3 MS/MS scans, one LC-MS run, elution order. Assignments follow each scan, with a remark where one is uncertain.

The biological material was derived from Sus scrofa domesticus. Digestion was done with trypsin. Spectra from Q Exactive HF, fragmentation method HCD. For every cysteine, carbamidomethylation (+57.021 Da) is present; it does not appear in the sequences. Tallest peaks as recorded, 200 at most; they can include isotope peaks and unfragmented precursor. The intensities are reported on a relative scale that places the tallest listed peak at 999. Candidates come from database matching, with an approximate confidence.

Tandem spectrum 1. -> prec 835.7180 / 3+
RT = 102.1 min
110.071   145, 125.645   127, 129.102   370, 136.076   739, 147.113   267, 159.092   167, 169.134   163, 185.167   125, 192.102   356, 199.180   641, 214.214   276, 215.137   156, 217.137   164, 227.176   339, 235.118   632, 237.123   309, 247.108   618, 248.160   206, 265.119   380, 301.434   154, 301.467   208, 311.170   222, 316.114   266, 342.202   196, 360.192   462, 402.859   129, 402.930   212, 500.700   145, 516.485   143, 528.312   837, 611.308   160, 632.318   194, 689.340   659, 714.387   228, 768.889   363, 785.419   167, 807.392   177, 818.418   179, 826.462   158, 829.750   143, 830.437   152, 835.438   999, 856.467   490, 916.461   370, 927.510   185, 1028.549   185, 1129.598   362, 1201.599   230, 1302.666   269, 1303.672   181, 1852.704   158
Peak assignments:
| m/z | ion |
|---|---|
| 147.113 | y1 |
| 248.160 | y2 |
| 632.318 | y6 |
| 689.340 | y7 |
| 916.461 | y9 |
| 1201.599 | y11 |
| 1302.666 | y12 |
| 768.889 | y14++ |
| 265.119 | b2 |
| 129.102 | y1-H2O |
| 247.108 | b2-H2O |
| 360.192 | b3-H2O |
| 237.123 | a2 |
| 110.071 | H immonium |
| 136.076 | Y immonium |
| 159.092 | W immonium |
| 1303.672 | y12 13C |
Shortlist:
* YTLMDNDDPHTWVVQGPTGETK at M+1 (probable)

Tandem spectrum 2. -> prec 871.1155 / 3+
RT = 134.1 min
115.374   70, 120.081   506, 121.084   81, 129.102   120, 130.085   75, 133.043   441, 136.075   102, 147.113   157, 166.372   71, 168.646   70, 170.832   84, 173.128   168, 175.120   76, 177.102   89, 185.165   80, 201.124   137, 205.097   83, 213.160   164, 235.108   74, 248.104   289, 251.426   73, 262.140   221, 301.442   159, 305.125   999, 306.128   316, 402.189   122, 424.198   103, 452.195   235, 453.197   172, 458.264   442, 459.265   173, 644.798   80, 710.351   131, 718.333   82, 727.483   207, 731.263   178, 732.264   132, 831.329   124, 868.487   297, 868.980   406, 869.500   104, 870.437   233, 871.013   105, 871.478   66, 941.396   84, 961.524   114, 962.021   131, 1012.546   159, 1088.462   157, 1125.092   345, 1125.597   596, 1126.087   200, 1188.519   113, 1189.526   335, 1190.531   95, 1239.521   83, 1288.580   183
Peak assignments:
| m/z | ion |
|---|---|
| 175.120 | y1 |
| 727.483 | y7 |
| 868.487 | y16++ |
| 961.524 | y17++ |
| 1125.092 | y20++ |
| 201.124 | b2 |
| 173.128 | a2 |
| 133.043 | C(cam) immonium |
| 962.021 | y17++ 13C |
| 1125.597 | y20++ 13C |
Shortlist:
* SLCPETWPTWAGRPQDGVAVLIR at M+2 (probable)

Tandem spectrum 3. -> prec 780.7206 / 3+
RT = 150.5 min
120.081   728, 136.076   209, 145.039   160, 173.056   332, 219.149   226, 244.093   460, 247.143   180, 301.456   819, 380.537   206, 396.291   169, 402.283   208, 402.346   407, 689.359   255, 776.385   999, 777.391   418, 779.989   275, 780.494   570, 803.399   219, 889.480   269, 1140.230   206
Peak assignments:
| m/z | ion |
|---|---|
| 689.359 | y6 |
| 776.385 | y7 |
| 889.480 | y8 |
| 247.143 | b2 |
| 219.149 | a2 |
| 120.081 | F immonium |
| 777.391 | y7 13C |
Shortlist:
* FVTNLCDWGALATISTQEGVR at M+2 (uncertain)
* FVTN[+0.9840]LCDWGALATISTQEGVR at M+1 (outside chance)